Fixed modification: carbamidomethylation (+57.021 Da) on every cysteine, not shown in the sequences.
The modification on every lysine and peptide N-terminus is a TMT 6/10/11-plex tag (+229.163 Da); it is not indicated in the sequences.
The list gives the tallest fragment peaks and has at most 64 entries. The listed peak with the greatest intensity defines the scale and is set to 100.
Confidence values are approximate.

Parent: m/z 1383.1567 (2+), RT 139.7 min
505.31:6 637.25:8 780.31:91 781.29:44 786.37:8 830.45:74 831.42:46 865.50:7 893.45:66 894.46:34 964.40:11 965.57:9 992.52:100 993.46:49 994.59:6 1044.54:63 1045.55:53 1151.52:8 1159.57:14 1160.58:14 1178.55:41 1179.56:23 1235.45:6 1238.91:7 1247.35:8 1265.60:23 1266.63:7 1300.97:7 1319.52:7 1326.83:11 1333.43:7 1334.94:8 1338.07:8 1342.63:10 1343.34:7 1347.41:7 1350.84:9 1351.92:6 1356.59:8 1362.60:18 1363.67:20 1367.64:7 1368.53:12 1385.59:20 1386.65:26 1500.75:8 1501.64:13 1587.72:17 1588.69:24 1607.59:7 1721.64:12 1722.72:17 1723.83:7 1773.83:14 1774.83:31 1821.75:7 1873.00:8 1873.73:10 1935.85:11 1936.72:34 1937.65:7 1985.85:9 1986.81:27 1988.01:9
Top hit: GAFCDLVWSDPEDVDTWAISPR
Match probability: 90%
Other contenders: none
Mods: only the fixed ones; Error: -0.6 ppm; Explained intensity: 70%; Backbone bonds with an ion: 10 of 21; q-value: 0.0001; Observed mass: 2764.299 Da; Residues whose order the peaks leave open: G1-F3, C4-D5, P11-E12, V14-D15, T16-R22
Peaks accounted for:
505.31 6 b3
637.25 8 a4
780.31 91 b5
781.29 44 b5 M+1
786.37 8 unassigned
830.45 74 y7
831.42 46 y7 M+1
865.50 7 a6
893.45 66 b6
894.46 34 b6 M+1
964.40 11 unassigned
965.57 9 unassigned
992.52 100 b7
993.46 49 b7 M+1
994.59 6 unassigned
1044.54 63 y9
1045.55 53 y9 M+1
1151.52 8 unassigned
1159.57 14 y10
1160.58 14 b8-H2O
1178.55 41 b8
1179.56 23 b8 M+1
1235.45 6 unassigned
1238.91 7 unassigned
1247.35 8 unassigned
1265.60 23 b9
1266.63 7 b9 M+1
1300.97 7 unassigned
1319.52 7 unassigned
1326.83 11 unassigned
1333.43 7 unassigned
1334.94 8 unassigned
1338.07 8 unassigned
1342.63 10 unassigned
1343.34 7 unassigned
1347.41 7 unassigned
1350.84 9 unassigned
1351.92 6 unassigned
1356.59 8 unassigned
1362.60 18 b10-H2O
1363.67 20 unassigned
1367.64 7 y12-H2O
1368.53 12 unassigned
1385.59 20 y12
1386.65 26 unassigned
1500.75 8 y13
1501.64 13 unassigned
1587.72 17 y14
1588.69 24 b12-H2O
1607.59 7 unassigned
1721.64 12 b13
1722.72 17 unassigned
1723.83 7 unassigned
1773.83 14 y15
1774.83 31 unassigned
1821.75 7 unassigned
1873.00 8 y16
1873.73 10 unassigned
1935.85 11 b15
1936.72 34 unassigned
1937.65 7 unassigned
1985.85 9 y17
1986.81 27 unassigned
1988.01 9 unassigned

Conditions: This one is from Homo sapiens. Recorded for this sample: fraction: 5. Proteins were proteolysed with trypsin. MS/MS on Orbitrap Fusion Lumos, fragmentation by CID. Fragment m/z values are accurate only to about 0.5.